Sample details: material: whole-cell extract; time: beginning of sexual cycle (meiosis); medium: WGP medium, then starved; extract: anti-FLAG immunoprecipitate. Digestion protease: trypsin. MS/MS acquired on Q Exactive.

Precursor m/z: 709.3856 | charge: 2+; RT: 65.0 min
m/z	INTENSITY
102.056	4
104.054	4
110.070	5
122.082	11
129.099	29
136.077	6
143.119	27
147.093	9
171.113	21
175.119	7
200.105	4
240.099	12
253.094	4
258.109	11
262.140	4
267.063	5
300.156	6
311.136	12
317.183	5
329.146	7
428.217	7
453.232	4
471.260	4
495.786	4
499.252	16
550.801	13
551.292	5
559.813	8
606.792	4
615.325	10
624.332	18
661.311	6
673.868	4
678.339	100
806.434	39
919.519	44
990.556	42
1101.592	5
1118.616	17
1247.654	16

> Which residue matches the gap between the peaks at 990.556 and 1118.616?
Observed 128.060, residue mass 128.059, matched to glutamine (Q).

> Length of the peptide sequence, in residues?
12 residues in total.

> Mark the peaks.
imm(E)	102.056
imm(M)	104.054
a2	143.119
b2	171.113
y1	175.119
int(QA)	200.105
int(EQ-H2O)	240.099
int(EQ)	258.109
b3	300.156
int(EQA-H2O)	311.136
int(EQA)	329.146
b4	428.217
y3	453.232
a5	471.260
y8++	495.786
b5	499.252
y9-NH3++	551.292
y9++	559.813
y10-H2O++	615.325
y10++	624.332
y5-NH3	661.311
y11++	673.868
y5	678.339
y6	806.434
y7	919.519
y8	990.556
y9-NH3	1101.592
y9	1118.616
y10	1247.654

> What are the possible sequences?
AVEQALKPQMFR (high, 99%)

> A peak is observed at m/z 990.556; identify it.
What appears at m/z 990.556 is y8, namely the last 8 residues (ALKPQMFR), charge 1+.

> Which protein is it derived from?
Aconitate hydratase (GSPATT00018656001, A0DN34), residues 604 to 615 (shared; other genes: 1).

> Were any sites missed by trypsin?
It has none.